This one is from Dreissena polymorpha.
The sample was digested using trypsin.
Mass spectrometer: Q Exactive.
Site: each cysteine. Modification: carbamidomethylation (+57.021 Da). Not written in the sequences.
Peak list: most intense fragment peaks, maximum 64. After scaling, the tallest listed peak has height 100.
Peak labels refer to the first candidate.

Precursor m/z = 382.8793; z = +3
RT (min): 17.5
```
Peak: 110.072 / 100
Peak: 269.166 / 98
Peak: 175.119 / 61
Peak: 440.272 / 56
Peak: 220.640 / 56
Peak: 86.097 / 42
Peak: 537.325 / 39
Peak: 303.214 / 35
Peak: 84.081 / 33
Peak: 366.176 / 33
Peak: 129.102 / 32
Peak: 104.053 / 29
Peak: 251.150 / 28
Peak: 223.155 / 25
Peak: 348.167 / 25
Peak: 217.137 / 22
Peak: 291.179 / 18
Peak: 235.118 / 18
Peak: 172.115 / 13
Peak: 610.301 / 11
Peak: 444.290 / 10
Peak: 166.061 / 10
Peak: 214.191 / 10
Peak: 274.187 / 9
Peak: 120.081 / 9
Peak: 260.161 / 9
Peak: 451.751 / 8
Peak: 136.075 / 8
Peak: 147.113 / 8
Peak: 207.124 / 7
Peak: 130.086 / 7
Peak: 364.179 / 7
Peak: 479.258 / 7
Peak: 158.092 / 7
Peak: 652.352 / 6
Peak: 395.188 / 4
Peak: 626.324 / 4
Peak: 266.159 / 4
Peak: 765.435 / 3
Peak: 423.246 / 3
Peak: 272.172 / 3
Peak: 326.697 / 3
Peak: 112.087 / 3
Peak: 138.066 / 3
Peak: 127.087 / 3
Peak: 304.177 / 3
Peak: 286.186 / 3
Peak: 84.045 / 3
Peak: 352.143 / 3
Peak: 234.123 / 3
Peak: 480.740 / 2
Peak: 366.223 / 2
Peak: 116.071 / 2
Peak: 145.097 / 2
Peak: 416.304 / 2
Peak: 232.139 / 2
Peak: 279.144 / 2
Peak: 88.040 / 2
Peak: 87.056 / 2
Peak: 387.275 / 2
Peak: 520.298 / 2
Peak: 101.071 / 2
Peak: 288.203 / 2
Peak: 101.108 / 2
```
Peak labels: 84.081 = K-NH3 immonium, 86.097 = L/I immonium, 88.040 = D immonium, 101.108 = K immonium, 104.053 = M immonium, 110.072 = H immonium, 112.087 = R-NH3 immonium, 158.092 = y1-NH3, 175.119 = y1, 207.124 = int PH-CO, 217.137 = a2, 220.640 = y3^2, 223.155 = int LH-CO, 235.118 = int PH, 251.150 = int LH, 266.159 = int HK, 269.166 = y4^2, 286.186 = y2-NH3, 303.214 = y2, 364.179 = b3-H2O, 366.176 = int HID, 423.246 = y3-NH3, 440.272 = y3, 451.751 = y7^2, 479.258 = int LHID, 520.298 = y4-NH3, 537.325 = y4, 610.301 = b5, 652.352 = y5, 765.435 = y6
Peptide candidates: {"MLHIDPHKR": "very high, 99%"}
Modifications: none; Elemental formula: C50H83N17O12S; Error: +2.9 ppm; Explained intensity: 77%; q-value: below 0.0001; Protein's organism: Dreissena polymorpha; Measured neutral mass: 1145.616 Da; Stretches of unproven order: M1-L2